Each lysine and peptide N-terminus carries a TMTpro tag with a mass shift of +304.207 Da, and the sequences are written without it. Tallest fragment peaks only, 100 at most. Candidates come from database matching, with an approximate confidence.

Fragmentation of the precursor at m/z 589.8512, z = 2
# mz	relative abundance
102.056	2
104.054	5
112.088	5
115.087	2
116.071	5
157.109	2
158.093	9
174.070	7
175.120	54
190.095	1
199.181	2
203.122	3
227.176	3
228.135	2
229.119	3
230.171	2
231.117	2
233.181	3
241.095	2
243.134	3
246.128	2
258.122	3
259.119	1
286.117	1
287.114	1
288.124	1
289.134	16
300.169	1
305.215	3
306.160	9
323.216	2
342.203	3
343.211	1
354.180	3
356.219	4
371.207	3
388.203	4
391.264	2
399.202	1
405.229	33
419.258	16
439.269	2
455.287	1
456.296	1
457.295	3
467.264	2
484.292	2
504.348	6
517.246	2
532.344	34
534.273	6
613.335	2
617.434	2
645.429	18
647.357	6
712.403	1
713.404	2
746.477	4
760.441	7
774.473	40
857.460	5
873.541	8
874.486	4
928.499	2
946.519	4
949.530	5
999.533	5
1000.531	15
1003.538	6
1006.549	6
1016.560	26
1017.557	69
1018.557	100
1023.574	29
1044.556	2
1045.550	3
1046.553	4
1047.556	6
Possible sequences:
  NLIEVMR, 99%
Modified residues: only the fixed ones | Theoretical neutral mass: 1177.6814 Da | Intensity explained: 47% | Bonds covered: 6 of 6 | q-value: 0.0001 | Protein match: Sorting and assembly machinery component 50 homolog (Samm50, Q8BGH2) | Taxon: Mus musculus | Precursor neutral mass: 1177.688 Da
Interpreted peaks:
175.120: y1
306.160: y2
405.229: y3
534.273: y4
647.357: y5
760.441: y6
419.258: b1
532.344: b2
645.429: b3
774.473: b4
873.541: b5
157.109: y1-H2O
158.093: y1-NH3
289.134: y2-NH3
388.203: y3-NH3
517.246: y4-NH3
391.264: a1
504.348: a2
617.434: a3
746.477: a4
199.181: int LI-CO
203.122: int VM-CO
227.176: int LI
229.119: int EV
231.117: int VM
243.134: int IE
342.203: int IEV
356.219: int LIE
455.287: int LIEV
102.056: Imm-E
104.054: Imm-M
112.088: Imm-R-NH3
305.215: whole tag

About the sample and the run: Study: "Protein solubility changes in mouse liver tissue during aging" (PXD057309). Derived from Mus musculus. Sample details: run type: fraction series; material: liver; fraction: 48. Proteins were subjected to digestion with trypsin. MS instrument: Orbitrap Exploris 480 | fragmentation: HCD.